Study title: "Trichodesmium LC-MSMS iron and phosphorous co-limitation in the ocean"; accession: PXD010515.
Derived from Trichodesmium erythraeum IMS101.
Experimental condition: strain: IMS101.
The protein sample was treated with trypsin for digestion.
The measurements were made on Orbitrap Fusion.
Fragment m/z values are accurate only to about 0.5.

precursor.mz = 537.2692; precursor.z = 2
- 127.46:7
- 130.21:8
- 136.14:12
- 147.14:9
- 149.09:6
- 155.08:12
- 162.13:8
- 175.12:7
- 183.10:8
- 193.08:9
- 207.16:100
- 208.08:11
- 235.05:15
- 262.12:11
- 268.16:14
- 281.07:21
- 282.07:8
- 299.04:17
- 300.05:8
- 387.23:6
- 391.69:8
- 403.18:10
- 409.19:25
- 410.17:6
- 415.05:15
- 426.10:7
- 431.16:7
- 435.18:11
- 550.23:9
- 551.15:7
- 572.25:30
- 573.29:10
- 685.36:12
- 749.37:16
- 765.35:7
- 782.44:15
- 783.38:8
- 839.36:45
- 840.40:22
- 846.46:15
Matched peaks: 207.16 -> a2 | 839.36 -> y7 | 572.25 -> y4 | 409.19 -> y3 | 840.40 -> y7 isotope | 782.44 -> y6 | 235.05 -> b2 | 685.36 -> y5 | 136.14 -> imm(Y) | 262.12 -> y2 | 573.29 -> y4 isotope | 147.14 -> y1 | 783.38 -> y6 isotope | 391.69 -> y6++ | 765.35 -> y6-NH3 | 410.17 -> y3 isotope
Candidates:
* SFGPLYFDK (high)
Chemical formula: C53H72N10O14
Calculated mass: 1072.5229 Da
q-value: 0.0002
Protein match: DUF6603 domain-containing protein (Tery_1092, Q116W6)
Observed mass: 1072.524 Da
Order not shown by the fragments: S1-F2